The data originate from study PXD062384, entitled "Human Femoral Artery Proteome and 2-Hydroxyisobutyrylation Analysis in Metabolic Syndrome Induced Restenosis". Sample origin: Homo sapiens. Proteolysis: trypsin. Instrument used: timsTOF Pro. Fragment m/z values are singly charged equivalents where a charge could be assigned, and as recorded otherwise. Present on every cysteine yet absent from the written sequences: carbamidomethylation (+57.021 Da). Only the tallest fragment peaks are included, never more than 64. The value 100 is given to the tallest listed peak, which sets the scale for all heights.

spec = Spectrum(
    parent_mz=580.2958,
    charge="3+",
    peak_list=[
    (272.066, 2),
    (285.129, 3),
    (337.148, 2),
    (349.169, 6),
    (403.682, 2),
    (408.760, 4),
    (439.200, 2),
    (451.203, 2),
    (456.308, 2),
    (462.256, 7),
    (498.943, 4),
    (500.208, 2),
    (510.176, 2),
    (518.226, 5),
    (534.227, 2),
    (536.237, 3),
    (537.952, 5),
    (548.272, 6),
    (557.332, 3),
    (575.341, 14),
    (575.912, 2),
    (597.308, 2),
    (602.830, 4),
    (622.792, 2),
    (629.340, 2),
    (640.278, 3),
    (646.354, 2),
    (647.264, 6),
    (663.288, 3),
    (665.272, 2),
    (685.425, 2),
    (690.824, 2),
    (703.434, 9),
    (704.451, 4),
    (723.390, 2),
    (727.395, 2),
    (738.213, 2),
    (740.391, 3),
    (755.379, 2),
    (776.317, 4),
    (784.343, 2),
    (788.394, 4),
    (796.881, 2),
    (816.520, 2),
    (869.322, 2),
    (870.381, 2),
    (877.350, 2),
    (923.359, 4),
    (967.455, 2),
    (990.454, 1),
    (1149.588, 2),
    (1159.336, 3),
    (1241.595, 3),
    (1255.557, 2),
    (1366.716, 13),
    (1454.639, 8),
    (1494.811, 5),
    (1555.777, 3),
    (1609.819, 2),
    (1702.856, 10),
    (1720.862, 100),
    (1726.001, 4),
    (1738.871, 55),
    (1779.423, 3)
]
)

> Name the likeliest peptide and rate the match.
EDKYEEEIKLLSDK
Chance of being right: 99%

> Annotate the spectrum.
349.169 (y3), 462.256 (y4), 575.341 (y5), 703.434 (y6), 816.520 (y7), 408.760 (y7^2+), 1366.716 (y11), 1494.811 (y12), 498.943 (y12^3+), 1609.819 (y13), 536.237 (b4), 665.272 (b5), 923.359 (b7), 796.881 (b13^2+), 557.332 (y5-H2O), 685.425 (y6-H2O), 518.226 (b4-H2O), 647.264 (b5-H2O), 776.317 (b6-H2O), 1738.871 (prec)